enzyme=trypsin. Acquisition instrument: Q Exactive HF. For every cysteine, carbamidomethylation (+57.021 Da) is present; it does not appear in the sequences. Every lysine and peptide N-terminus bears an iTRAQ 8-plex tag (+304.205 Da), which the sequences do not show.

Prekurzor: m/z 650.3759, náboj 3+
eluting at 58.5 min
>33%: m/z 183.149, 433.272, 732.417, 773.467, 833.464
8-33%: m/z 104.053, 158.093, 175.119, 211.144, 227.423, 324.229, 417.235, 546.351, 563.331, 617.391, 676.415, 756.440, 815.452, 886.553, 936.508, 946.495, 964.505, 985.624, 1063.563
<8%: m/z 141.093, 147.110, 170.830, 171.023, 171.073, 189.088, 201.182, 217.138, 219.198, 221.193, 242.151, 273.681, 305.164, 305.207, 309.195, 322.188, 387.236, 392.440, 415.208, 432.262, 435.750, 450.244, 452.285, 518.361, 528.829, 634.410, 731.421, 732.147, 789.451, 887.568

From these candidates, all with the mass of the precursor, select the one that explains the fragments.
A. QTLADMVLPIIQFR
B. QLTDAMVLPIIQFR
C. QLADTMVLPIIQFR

C: QLADTMVLPIIQFR. Matched b and y ions: 13 for A, 14 for B and 16 for C.

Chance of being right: 99%
Labelled peaks: 175.12 is y1; 322.19 is y2; 450.24 is y3; 563.33 is y4; 676.42 is y5; 773.47 is y6; 387.24 is y6 2+; 886.55 is y7; 985.62 is y8; 433.27 is b1; 546.35 is b2; 617.39 is b3; 732.42 is b4; 833.46 is b5; 964.51 is b6; 1063.56 is b7; 158.09 is y1-NH3; 305.16 is y2-NH3; 756.44 is y6-NH3; 815.45 is b5-H2O; 946.50 is b6-H2O; 518.36 is a2; 936.51 is a6; 183.15 is internal LP-CO; 211.14 is internal LP; 242.15 is internal IQ; 324.23 is internal LPI; 452.29 is internal PIIQ; 104.05 is immonium M